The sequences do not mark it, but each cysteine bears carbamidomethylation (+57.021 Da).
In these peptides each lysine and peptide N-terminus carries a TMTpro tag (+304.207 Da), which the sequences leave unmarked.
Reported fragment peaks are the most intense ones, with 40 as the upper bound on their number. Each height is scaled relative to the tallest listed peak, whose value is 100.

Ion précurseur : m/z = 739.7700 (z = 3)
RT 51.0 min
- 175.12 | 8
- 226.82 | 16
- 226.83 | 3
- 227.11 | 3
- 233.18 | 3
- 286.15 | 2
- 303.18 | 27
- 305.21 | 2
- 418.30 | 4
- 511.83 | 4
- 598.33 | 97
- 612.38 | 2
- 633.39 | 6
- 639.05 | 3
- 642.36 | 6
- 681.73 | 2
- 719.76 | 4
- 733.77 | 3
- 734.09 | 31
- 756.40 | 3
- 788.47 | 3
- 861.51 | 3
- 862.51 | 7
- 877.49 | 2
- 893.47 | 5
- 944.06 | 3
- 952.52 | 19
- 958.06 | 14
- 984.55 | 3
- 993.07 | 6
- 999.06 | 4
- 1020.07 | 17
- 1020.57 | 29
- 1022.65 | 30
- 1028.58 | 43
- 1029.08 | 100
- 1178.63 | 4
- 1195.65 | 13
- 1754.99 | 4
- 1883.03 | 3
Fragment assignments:
ion	m/z
y1	175.12
y2	303.18
y5	642.36
y6	756.40
y8	952.52
y10	1195.65
y10(2+)	598.33
b1	418.30
b4	1022.65
b4(2+)	511.83
b6(2+)	633.39
b9(2+)	788.47
b12(2+)	958.06
y2-NH3	286.15
y10-NH3	1178.63
parent-H2O(3+)	733.77
parent-NH3(3+)	734.09
tag ion	305.21
Proposed sequence: LKGDSRPVNPLEQR
Confidence: 99%
Modified residues: only the fixed ones
Chemical formula: C84[13C]14H167N25[15N]4O28
Explained intensity: 51%
Cleavages seen: 7 of 13
Order taken from the database: K2-D4, S5-R6, P7-V8, P10-E12

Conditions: The enzyme used for digestion was trypsin. Spectrometer: Orbitrap Fusion Lumos.